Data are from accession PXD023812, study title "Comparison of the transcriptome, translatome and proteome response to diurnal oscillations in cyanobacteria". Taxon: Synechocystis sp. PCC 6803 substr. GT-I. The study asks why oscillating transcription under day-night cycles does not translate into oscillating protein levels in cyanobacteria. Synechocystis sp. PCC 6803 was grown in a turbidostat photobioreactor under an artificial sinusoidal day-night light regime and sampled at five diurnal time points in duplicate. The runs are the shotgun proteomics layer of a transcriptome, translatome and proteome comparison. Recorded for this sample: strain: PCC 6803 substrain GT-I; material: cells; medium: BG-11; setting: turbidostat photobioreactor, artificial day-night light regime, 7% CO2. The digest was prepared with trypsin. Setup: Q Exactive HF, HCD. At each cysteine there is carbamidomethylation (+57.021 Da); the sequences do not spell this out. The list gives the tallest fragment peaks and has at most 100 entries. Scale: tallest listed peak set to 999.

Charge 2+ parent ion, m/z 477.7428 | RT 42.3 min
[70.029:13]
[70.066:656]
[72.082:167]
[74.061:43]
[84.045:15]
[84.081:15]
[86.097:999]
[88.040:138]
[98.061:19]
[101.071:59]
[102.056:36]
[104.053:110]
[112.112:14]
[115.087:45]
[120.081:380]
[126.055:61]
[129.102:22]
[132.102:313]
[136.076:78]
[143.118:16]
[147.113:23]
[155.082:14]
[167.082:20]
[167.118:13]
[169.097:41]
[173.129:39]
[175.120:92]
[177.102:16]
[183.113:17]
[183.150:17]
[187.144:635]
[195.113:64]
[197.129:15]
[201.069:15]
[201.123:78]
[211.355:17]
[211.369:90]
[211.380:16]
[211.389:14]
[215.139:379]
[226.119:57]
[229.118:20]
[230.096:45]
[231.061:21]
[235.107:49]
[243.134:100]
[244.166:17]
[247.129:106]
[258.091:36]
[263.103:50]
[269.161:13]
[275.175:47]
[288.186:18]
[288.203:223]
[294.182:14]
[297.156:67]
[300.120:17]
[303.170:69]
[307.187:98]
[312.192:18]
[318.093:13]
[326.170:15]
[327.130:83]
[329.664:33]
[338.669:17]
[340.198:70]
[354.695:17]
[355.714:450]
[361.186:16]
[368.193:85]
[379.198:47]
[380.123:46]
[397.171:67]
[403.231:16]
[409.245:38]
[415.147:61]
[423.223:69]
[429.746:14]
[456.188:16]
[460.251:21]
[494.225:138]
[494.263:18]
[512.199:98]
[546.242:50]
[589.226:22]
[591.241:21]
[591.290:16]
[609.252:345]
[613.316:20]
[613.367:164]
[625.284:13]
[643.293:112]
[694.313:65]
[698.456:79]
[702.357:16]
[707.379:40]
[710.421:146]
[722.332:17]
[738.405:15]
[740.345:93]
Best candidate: TLPPPSDDL
Conf.: probable, 95%
Formula: C42H67N9O16
Theoretical neutral mass: 953.4706 Da
Mass error: +0.5 ppm
Share of listed intensity explained: 53%
Bonds covered: 5 of 8
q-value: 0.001
Protein: Sll0837 protein (sll0837, P73762)
Order not fixed by the main ion series: T1-L2, P5-D7
Explained peaks:
* 70.07 = immonium P
* 74.06 = a1
* 86.10 = immonium L/I
* 88.04 = immonium D
* 132.10 = y1
* 167.12 = int(PP-CO)
* 187.14 = a2
* 195.11 = int(PP)
* 197.13 = b2-H2O
* 215.14 = b2
* 229.12 = y2-H2O
* 231.06 = int(DD)
* 247.13 = y2
* 294.18 = b3-H2O
* 300.12 = int(PSD)
* 312.19 = b3
* 318.09 = int(SDD)
* 379.20 = int(PPPS)
* 397.17 = int(PPSD)
* 409.25 = b4
* 415.15 = int(PSDD)
* 494.23 = int(PPPSD)
* 512.20 = int(PPSDD)
* 546.24 = y5
* 609.25 = int(PPPSDD)
* 625.28 = y6-H2O
* 643.29 = y6
* 722.33 = y7-H2O
* 740.35 = y7